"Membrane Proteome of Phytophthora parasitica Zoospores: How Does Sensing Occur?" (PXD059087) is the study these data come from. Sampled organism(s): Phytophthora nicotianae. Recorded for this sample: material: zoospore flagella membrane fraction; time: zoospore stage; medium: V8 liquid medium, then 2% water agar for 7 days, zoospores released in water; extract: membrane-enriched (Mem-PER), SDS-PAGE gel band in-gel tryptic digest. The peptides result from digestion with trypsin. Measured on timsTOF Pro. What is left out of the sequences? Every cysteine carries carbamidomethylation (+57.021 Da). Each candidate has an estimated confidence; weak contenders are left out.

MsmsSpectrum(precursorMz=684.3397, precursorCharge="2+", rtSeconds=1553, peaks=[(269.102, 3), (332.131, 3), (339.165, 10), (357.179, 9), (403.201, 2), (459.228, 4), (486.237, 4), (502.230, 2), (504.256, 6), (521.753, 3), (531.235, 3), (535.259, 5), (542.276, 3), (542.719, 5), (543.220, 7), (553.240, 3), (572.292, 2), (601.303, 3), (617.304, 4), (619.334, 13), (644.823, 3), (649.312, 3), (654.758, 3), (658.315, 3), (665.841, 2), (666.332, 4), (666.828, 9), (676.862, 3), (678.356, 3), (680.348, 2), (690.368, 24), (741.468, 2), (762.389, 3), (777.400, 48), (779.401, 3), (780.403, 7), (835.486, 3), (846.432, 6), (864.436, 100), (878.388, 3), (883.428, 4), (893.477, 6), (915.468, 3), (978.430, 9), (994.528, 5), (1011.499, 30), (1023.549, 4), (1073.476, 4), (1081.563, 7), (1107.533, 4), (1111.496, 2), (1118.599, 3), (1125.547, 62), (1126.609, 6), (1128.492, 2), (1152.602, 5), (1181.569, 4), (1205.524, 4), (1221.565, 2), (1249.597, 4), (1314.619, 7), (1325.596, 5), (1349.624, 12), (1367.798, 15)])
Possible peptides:
1. EINFSSAEEITK | near certain, 99%
Mods: none
Precursor error: +2.4 ppm
Intensity explained: 59%
Cleavages seen: 8 of 11
Residues whose order the peaks leave open: E1-I2, E9-T11
Assigned peaks: y8 at 864.44, y10 at 1125.55, y7 at 777.40, y9 at 1011.50, y6 at 690.37, y5 at 619.33, b3-H2O at 339.17, b3 at 357.18, y8-H2O at 846.43, y10-H2O at 1107.53, b4-H2O at 486.24, b8 at 878.39, b11 at 1221.57